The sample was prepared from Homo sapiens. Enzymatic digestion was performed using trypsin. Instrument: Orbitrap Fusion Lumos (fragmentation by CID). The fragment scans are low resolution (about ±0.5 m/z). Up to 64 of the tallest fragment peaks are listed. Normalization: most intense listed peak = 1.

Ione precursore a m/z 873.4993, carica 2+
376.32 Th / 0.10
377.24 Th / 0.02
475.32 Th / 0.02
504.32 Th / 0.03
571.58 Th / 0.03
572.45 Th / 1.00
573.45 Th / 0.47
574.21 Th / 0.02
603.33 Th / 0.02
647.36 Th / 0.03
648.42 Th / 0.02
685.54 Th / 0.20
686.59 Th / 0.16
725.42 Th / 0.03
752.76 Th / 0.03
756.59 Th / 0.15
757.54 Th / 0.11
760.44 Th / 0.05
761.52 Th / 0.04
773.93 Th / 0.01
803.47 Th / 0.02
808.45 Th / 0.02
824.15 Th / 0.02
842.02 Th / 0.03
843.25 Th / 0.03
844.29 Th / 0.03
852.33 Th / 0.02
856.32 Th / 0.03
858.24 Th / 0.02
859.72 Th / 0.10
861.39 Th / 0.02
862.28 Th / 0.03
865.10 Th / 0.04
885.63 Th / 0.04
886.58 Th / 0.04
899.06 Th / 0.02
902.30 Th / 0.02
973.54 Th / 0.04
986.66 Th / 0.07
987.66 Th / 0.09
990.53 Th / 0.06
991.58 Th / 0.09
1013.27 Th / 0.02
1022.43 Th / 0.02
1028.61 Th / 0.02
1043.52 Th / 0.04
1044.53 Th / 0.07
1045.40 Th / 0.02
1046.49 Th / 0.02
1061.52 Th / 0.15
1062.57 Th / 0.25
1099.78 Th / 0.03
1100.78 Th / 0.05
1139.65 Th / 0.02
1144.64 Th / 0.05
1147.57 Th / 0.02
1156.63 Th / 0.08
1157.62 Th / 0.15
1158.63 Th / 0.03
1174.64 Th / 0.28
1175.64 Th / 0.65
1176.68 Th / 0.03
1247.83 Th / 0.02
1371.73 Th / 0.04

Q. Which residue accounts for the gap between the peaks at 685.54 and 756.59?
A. A residue mass of 71.04, that of alanine (A), matches the observed gap of 71.05.

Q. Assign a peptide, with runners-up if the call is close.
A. IEQEFLTEALPVK(tmt)
Probability correct: 99%

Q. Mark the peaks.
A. 572.45 = y3 | 573.45 = y3 isotope | 1174.64 = b10 | 685.54 = y4 | 756.59 = y5 | 1061.52 = b9 | 1157.62 = b10-NH3 | 376.32 = y1 | 1156.63 = b10-H2O | 986.66 = y7 | 1044.53 = b9-NH3 | 990.53 = b8 | 760.44 = b6 | 1043.52 = b9-H2O | 885.63 = y6 | 973.54 = b8-NH3 | 647.36 = b5 | 1099.78 = y8 | 1158.63 = b10-NH3 isotope | 377.24 = y1 isotope | 1045.40 = b9-NH3 isotope | 648.42 = b5 isotope

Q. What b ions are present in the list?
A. b5, b6, b8, b9 and b10.

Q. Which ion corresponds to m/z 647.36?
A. m/z 647.36 is due to b5, that is, the first 5 residues (IEQEF), charge 1+.

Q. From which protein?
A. Ribonucleoside-diphosphate reductase subunit M2 (RRM2, P31350), residues 299 to 311.

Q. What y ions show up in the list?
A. y1, y3, y4, y5, y6, y7 and y8.